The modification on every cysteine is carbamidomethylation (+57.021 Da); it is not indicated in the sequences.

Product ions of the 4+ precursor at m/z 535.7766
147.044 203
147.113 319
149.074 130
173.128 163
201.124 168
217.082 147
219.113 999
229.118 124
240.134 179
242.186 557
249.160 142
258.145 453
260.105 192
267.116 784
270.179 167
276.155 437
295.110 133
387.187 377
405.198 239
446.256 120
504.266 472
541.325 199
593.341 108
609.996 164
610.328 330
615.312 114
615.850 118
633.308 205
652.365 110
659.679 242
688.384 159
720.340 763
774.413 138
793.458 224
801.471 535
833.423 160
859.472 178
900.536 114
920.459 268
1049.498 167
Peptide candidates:
  YMQGLKELKESLSEVEEK - almost certain, 99%
Mods: none | Error: +0.2 ppm | Share of listed intensity explained: 60% | Cleavages seen: 12 of 17 | Protein's organism: Homo sapiens
Matched peaks: 147.113 -> y1; 173.128 -> internal SL-CO; 201.124 -> internal SL; 217.082 -> internal ES; 229.118 -> internal EV; 242.186 -> internal LK; 258.145 -> y2-H2O; 260.105 -> internal MQ; 267.116 -> a2; 276.155 -> y2; 295.110 -> b2; 387.187 -> y3-H2O; 405.198 -> y3; 504.266 -> y4; 633.308 -> y5; 659.679 -> y17+++; 720.340 -> y6; 774.413 -> y13++; 833.423 -> y7; 920.459 -> y8; 1049.498 -> y9

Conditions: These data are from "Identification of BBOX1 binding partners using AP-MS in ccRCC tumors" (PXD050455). Sample organism: Homo sapiens. Recorded for this sample: material: cell-derived xenograft tumor; extract: HA-agarose immunoprecipitate, tryptic digest. The protein sample was treated with trypsin for digestion. The mass spectrometer used was Q Exactive HF, with HCD as the fragmentation method.